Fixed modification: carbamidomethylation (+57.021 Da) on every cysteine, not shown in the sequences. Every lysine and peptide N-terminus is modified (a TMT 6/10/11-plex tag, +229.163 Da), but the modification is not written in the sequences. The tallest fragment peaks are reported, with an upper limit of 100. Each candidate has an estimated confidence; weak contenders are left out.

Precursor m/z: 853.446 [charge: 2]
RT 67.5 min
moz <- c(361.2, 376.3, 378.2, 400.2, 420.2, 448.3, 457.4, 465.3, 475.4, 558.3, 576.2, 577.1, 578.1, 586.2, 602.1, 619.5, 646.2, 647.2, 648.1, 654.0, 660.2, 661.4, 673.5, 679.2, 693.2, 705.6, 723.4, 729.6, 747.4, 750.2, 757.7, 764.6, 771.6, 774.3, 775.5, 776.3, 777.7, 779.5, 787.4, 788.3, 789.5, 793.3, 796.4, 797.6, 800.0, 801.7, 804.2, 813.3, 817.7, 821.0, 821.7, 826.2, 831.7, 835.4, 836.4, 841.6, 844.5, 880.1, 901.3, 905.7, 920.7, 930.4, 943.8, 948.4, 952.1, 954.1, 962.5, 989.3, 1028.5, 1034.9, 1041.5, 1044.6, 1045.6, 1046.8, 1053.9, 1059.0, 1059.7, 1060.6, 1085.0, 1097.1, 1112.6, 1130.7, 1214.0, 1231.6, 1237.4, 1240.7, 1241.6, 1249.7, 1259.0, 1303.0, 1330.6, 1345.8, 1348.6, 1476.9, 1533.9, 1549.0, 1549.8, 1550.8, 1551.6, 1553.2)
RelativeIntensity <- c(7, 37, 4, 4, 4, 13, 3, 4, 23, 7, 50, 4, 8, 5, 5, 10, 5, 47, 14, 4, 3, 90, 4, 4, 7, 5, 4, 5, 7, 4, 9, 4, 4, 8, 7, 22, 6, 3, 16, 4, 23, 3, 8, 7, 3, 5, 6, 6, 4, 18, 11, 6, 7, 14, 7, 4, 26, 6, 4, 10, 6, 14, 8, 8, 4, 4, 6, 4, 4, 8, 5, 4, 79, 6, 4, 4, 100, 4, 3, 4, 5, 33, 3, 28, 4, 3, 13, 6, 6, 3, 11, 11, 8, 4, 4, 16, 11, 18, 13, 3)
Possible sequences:
1. MSQAPGEDGEVK (99%)
Elemental formula: C66[13C]8H122N16[15N]2O25S
Source protein: Uncharacterized protein (PAPYR_2200, A0ABQ8UU50)
Peak annotations:
361.2,b(1)
376.3,y(1)
420.2,a(2)
448.3,b(2)
457.4,y(2)-H2O
475.4,y(2)
558.3,b(3)-H2O
576.2,b(3)
577.1,b(3) iso1
619.5,a(4)
647.2,b(4)
648.1,b(4) iso1
661.4,y(4)
776.3,y(5)
844.5,precursor-H2O^2+
905.7,y(6)
930.4,b(7)
962.5,y(7)
1028.5,b(8)-NH3
1041.5,y(8)-H2O
1045.6,b(8)
1059.7,y(8)
1060.6,y(8) iso1
1112.6,y(9)-H2O
1130.7,y(9)
1231.6,b(10)
1240.7,y(10)-H2O
1241.6,y(10)-NH3
1330.6,b(11)
1345.8,y(11)

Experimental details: The sample was prepared from Paratrimastix pyriformis. Sample conditions: material: cells; tmt channels: differential centrifugation subcellular fractions (LOPIT). Enzymatic digestion was performed using trypsin. Setup: Orbitrap Fusion, CID. Fragment m/z values are accurate only to about 0.5.